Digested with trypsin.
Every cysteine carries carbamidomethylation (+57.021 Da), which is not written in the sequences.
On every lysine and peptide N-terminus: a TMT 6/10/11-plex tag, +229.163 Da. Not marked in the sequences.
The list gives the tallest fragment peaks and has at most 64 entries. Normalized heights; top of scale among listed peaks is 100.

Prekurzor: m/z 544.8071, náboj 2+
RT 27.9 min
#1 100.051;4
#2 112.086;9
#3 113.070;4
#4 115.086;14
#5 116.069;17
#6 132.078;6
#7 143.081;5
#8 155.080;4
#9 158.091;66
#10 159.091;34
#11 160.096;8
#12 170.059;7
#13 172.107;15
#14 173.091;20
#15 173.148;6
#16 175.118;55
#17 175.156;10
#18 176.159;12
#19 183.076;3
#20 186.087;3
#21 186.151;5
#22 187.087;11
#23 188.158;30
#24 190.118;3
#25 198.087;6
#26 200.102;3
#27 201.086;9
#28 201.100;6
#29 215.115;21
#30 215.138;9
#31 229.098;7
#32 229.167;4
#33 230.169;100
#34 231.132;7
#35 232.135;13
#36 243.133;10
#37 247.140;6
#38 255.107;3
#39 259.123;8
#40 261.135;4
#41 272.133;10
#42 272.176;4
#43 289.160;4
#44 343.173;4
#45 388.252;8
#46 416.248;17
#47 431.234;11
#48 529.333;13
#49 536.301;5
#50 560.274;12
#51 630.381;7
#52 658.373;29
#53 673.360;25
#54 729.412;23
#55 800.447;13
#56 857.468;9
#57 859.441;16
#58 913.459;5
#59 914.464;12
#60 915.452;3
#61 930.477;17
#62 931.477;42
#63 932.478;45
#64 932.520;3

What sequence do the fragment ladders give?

Precursor: m/z 544.8071; charge: 2+; neutral mass: 1087.600 Da.

y series, reading in from the C-terminus, initial value water plus a proton (19.018):
y1 175.118: +156.100 = R
y? 289.160: +114.042 = perhaps N, or G + G
y? 431.234: +142.074 = perhaps A + A
y? 560.274: +129.040 = E
y? 673.360: +113.086 = L/I
MH+ minus the last y ion: 415.25 = W with the terminal +229.16

b-ion series, N-terminus onward, starting at 1.007 (a proton):
b1 416.248: +415.241 = W with the terminal +229.16
b2 529.333: +113.085 = L/I
b3 658.373: +129.040 = E
b4 729.412: +71.039 = A
b5 800.447: +71.035 = A
b6 857.468: +57.021 = G
Delta (MH+ - H2O - last b): 213.13 = a gap (could be G + R, or N + V, in either order)

Between the cleavages of b 857.468 and y 175.118, by the precursor mass: 57.03 = G

WIEAAGGR, calculated mass 1087.598 Da, is the peptide that was matched. The steps do not tell L from I, so the letters chosen there are not shown by the ladders.

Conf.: 99%
Peaks accounted for:
112.086 → immonium R-NH3
115.086 → internal AA-CO
143.081 → internal AA
158.091 → y1-NH3
159.091 → immonium W
160.096 → immonium W M+1
173.091 → internal EA-CO
175.118 → y1
183.076 → internal EA-H2O
186.087 → internal AGG
200.102 → internal AAG
201.086 → internal EA
215.115 → y2-NH3
215.138 → internal IE-CO
230.169 → intact tag
243.133 → internal IE
272.133 → y3-NH3
289.160 → y3
343.173 → y4-NH3
388.252 → a1
416.248 → b1
431.234 → y5
529.333 → b2
560.274 → y6
630.381 → a3
658.373 → b3
673.360 → y7
729.412 → b4
800.447 → b5
857.468 → b6